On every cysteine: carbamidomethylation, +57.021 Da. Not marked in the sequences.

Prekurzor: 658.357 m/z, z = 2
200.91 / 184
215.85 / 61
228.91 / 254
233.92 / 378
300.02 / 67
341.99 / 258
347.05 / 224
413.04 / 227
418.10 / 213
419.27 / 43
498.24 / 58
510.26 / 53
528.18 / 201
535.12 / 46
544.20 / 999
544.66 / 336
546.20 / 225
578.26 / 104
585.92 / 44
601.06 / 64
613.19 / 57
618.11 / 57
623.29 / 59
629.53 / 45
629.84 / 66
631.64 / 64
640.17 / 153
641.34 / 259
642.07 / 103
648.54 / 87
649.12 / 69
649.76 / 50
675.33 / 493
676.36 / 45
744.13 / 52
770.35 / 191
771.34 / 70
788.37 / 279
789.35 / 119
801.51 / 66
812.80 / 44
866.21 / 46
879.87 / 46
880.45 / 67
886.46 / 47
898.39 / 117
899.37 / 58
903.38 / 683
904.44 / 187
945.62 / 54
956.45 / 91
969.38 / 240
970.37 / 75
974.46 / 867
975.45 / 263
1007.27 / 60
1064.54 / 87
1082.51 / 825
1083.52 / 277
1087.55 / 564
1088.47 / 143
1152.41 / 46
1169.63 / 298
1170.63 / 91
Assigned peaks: 233.92 (y2+), 347.05 (y3+), 418.10 (y4+), 546.20 (y5+), 675.33 (y6+), 788.37 (y7+), 903.38 (y8+), 974.46 (y9+), 1087.55 (y10+), 544.20 (y10++), 228.91 (b2+), 341.99 (b3+), 413.04 (b4+), 528.18 (b5+), 641.34 (b6+), 770.35 (b7+), 898.39 (b8+), 969.38 (b9+), 1082.51 (b10+), 1169.63 (b11+), 886.46 (y8-NH3+), 956.45 (y9-H2O+), 510.26 (b5-H2O+), 623.29 (b6-H2O+), 880.45 (b8-H2O+), 1064.54 (b10-H2O+), 1152.41 (b11-NH3+), 200.91 (a2+), 613.19 (a6+), 419.27 (y4+ 13C), 676.36 (y6+ 13C), 789.35 (y7+ 13C), 899.37 (b8+ 13C), 904.44 (y8+ 13C), 970.37 (b9+ 13C), 975.45 (y9+ 13C), 1083.52 (b10+ 13C), 1088.47 (y10+ 13C), 1170.63 (b11+ 13C)
Assignment: DIIADLEQALSK
Conf.: 0.99
Chemical formula: C57H98N14O21 | Monoisotopic mass: 1314.7031 Da | Share of listed intensity explained: 84% | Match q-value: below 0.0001 | Order not shown by the fragments: D1-I2

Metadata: The sample analysed here came from Rhizobium cf. leguminosarum. Conditions of this sample: material: whole cell lysate; treatment: sulfoquinovose. Proteolytic enzyme: trypsin. The fragmentation method was CID, and the measurements were made on LTQ Orbitrap Elite. Fragment masses are of low resolution, good to about 0.5 m/z.